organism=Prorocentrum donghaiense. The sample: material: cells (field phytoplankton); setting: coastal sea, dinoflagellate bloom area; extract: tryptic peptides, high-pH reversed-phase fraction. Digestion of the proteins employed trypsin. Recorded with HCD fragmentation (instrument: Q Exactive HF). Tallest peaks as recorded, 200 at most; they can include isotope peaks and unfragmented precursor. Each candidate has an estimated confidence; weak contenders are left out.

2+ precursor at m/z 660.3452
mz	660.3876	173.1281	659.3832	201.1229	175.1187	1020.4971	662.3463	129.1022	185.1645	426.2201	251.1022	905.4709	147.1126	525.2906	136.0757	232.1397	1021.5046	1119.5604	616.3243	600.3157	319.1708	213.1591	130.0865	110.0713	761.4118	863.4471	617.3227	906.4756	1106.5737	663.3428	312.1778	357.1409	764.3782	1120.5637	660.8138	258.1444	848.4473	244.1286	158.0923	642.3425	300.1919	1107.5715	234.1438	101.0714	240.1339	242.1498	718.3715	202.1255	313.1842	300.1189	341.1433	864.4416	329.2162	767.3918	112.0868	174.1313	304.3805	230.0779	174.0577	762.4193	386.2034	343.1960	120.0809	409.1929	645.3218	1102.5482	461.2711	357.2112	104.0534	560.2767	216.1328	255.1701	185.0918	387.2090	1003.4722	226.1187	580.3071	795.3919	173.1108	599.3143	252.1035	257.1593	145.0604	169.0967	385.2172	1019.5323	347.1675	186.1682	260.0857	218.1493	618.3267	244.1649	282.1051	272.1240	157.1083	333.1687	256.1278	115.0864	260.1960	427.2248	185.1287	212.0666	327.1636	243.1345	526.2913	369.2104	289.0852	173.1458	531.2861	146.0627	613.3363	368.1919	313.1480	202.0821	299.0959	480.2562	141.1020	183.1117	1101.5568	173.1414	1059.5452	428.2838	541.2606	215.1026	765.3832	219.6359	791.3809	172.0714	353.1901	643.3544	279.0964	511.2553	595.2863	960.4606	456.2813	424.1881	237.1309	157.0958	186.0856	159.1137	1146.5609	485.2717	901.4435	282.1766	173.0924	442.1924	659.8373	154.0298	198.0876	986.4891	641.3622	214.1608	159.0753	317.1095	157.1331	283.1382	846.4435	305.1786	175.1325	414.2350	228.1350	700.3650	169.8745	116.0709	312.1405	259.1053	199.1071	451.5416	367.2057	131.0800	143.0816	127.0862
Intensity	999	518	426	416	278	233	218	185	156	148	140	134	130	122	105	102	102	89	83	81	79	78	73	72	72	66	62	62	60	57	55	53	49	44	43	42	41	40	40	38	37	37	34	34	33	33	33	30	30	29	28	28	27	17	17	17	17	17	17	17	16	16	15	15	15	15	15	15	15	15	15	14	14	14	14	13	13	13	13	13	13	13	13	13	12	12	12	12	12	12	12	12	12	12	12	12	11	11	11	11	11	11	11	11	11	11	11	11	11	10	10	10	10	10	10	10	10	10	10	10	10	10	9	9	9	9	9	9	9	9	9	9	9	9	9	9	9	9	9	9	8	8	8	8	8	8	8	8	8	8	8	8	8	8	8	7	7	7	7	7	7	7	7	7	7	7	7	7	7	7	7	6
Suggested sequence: SLVDGSVHVNHR
Confidence in the match: confident
Other candidates: none close
Mods: none | Monoisotopic mass: 1318.6742 Da | Cleavages seen: 10 of 11 | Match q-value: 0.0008 | Neutral mass: 1318.676 Da
Fragment matches:
110.0713: imm(H)
112.0868: imm(R-NH3)
145.0604: internal-GS
157.1083: y1-H2O
158.0923: y1-NH3
173.1281: a2
175.1187: y1
183.1117: b2-H2O
185.1645: internal-LV-CO
186.1682: internal-LV-CO+i
201.1229: b2
202.1255: b2+i
213.1591: internal-LV
214.1608: internal-LV+i
215.1026: internal-VD
226.1187: internal-GSV-H2O
244.1286: internal-GSV
260.0857: internal-DGS
272.1240: internal-VDG
282.1766: b3-H2O
300.1919: b3
312.1778: y2
409.1929: y3-NH3
426.2201: y3
427.2248: y3+i
525.2906: y4
526.2913: y4+i
541.2606: b6-H2O
645.3218: y5-NH3
662.3463: y5
761.4118: y6
762.4193: y6+i
795.3919: b8
848.4473: y7
905.4709: y8
906.4756: y8+i
1003.4722: y9-NH3
1020.4971: y9
1021.5046: y9+i
1101.5568: y10-H2O
1102.5482: y10-NH3
1119.5604: y10
1120.5637: y10+i